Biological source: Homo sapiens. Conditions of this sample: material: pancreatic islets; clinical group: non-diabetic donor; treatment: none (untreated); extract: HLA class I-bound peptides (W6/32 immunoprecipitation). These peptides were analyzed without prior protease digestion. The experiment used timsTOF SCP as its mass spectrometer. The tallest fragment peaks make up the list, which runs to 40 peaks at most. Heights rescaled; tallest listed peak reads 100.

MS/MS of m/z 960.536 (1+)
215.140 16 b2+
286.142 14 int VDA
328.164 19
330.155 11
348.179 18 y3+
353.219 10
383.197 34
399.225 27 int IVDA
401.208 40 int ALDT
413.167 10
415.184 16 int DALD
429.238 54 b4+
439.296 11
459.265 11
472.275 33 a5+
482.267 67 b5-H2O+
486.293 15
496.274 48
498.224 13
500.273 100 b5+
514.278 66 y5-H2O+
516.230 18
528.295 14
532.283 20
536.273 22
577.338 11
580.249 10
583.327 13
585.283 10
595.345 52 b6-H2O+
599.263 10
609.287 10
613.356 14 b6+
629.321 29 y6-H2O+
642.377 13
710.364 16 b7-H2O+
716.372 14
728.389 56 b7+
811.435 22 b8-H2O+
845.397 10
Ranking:
1. TIVDALDTL, 0.50
2. TLVDALDTL, 0.50